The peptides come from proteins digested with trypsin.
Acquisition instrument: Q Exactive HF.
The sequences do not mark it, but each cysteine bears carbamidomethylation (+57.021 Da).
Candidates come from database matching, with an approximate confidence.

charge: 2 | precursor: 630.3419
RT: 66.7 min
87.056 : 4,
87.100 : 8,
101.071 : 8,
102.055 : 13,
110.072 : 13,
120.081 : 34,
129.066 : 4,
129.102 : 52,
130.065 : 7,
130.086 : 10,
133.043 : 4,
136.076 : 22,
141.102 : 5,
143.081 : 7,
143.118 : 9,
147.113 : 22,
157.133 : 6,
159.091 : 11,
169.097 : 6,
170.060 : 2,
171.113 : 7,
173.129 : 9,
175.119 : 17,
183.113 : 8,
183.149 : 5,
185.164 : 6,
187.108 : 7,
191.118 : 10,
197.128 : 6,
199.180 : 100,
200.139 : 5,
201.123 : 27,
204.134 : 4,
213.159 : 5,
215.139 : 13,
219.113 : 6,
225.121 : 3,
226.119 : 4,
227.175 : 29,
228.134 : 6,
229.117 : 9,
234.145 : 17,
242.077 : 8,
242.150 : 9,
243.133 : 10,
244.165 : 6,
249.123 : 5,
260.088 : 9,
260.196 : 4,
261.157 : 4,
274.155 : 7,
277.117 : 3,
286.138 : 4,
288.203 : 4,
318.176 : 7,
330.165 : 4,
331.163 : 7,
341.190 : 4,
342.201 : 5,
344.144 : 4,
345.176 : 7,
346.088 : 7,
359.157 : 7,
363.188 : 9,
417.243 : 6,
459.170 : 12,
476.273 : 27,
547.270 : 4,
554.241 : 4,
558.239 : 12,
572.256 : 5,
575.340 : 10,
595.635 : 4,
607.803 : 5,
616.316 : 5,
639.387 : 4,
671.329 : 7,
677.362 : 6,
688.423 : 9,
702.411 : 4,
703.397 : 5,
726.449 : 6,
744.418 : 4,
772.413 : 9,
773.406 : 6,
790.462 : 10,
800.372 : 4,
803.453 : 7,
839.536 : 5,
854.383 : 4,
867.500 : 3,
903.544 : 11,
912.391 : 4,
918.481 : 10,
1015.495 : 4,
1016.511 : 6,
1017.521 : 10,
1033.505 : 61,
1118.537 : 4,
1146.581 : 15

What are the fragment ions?
102.055: immonium E, 129.102: y1-H2O, 130.086: y1-NH3, 147.113: y1, 199.180: a2, 227.175: b2, 234.145: y2, 330.165: internal-LES, 342.201: b3, 344.144: internal-LDD, 345.176: y3-H2O, 346.088: internal-DDD, 363.188: y3, 459.170: internal-LDDD, 476.273: y4, 554.241: b5-H2O, 572.256: b5, 575.340: y5, 688.423: y6, 803.453: y7, 918.481: y8, 1015.495: y9-H2O, 1033.505: y9, 1146.581: y10

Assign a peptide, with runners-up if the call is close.
LLDDDLVLESK
Confidence: 99%

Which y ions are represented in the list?
y1, y2, y3, y4, y5, y6, y7, y8, y9 and y10.